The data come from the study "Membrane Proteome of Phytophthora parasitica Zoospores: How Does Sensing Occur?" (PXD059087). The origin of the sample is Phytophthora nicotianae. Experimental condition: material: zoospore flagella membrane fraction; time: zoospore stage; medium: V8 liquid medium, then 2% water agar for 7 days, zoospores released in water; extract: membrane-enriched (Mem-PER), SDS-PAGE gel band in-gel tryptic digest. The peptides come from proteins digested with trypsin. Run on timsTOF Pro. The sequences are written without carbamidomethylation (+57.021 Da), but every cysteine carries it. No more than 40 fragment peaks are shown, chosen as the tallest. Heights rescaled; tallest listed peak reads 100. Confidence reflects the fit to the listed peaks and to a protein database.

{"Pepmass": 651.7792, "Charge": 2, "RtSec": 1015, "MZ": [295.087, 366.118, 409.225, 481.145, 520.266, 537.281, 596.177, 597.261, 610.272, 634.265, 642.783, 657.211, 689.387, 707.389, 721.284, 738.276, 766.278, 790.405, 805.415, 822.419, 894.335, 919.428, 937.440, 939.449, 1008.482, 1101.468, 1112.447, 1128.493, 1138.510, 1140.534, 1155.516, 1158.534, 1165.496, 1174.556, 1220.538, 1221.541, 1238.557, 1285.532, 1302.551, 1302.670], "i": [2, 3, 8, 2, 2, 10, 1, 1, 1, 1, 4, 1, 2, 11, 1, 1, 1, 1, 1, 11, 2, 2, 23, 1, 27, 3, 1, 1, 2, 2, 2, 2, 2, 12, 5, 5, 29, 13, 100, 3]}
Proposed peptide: M(ox)M(ox)ADDGLQSFR
ID confidence: near certain, 99%
Chemical formula: C52H83N15O20S2
Matched intensity: 68%
Cleavages seen: 7 of 10
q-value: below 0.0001
Order not shown by the fragments: G6-L7, S9-R11
Assigned peaks:
y3 +SFR 409.225
y4 +Q 537.281
y6 +GL 707.389
y7 +D 822.419
y8 +D 937.440
y9 +A 1008.482
y10 +M(ox) 1155.516
b3 +M(ox)M(ox)A 366.118
b4 +D 481.145
b5 +D 596.177
b7 +GL 766.278
b8 +Q 894.335
y8-H2O 919.428
p-H2O++ 642.783
p 1302.551